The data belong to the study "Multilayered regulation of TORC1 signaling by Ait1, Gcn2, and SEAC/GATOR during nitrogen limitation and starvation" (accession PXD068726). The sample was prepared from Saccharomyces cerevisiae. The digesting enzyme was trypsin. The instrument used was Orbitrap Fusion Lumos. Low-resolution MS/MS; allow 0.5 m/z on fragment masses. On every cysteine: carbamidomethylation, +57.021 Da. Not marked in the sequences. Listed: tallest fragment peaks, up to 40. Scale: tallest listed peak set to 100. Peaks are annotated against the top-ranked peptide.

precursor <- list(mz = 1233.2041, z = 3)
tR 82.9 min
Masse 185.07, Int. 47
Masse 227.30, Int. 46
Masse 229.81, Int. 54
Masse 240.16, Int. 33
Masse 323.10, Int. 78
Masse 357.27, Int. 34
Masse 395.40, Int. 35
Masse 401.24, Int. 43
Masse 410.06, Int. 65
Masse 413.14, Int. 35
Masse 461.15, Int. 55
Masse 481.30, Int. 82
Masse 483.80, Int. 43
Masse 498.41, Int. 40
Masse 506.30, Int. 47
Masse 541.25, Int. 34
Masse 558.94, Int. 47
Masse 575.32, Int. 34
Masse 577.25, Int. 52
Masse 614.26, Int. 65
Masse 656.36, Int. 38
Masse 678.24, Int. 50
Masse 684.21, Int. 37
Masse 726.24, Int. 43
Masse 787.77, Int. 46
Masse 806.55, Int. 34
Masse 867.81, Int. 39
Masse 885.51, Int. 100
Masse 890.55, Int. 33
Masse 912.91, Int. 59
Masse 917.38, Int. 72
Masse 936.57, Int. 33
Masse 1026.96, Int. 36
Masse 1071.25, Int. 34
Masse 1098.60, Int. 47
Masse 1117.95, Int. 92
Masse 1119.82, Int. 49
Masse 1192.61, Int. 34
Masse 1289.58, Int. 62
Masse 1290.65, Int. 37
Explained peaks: 506.30 [y4+], 577.25 [y5+], 678.24 [y6+], 806.55 [y7+], 1192.61 [y10+], 1289.58 [y11+], 1290.65 [y11+ iso1]
Match: ENSTEAS(ph)PSTDASAAPAATAPEGSQPQEEQTATTER
Estimated confidence: 0.20
Not ruled out: ENS(ph)TEASPSTDASAAPAATAPEGSQPQEEQTATTER [0.10]; ENST(ph)EASPSTDASAAPAATAPEGSQPQEEQTATTER [0.05]; ENSTEASPSTDASAAPAATAPEGS(ph)QPQEEQTATTER [0.05]
The peaks do not settle the modification site.